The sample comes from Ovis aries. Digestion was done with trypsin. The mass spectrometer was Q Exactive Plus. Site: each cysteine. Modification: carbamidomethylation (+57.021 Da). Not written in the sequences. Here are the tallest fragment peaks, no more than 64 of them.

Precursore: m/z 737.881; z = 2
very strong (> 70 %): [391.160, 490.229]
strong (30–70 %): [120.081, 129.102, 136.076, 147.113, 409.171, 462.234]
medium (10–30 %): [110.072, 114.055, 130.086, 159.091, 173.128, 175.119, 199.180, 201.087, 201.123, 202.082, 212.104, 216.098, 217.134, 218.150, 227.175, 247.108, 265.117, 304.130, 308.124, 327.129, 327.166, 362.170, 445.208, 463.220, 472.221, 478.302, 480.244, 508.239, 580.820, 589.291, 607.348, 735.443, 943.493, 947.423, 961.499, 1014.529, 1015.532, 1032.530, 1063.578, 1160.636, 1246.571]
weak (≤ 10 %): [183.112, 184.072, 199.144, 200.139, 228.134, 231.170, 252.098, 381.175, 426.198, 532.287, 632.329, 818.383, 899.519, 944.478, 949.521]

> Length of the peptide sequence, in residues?
Length: 13 residues.

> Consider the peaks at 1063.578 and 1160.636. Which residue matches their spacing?
The interval measures 97.058 and matches proline (P), residue mass 97.053.

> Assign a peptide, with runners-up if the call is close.
[+42.0106]-ASNPNDVKEFLAK
Chance of being right: 0.99

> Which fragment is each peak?
b1 114.055; Imm-F 120.081; y1-18 129.102; y1-17 130.086; y1 147.113; y2-18 200.139; b2 201.087; y2-17 201.123; y2 218.150; PND internal 327.129; b8-17(2+) 426.198; y4 478.302; b9-18(2+) 490.229; y9(2+) 532.287; y10(2+) 580.820; y5 607.348; y6 735.443; y9 1063.578; y10 1160.636

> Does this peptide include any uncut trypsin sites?
The missed-cleavage count is 1, with no cut after K8.

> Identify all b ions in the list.
b1 and b2.

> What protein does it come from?
Isoform 2 of cAMP-dependent protein kinase catalytic subunit alpha (PRKACA, Q9MZD9-2), residues 2 to 14.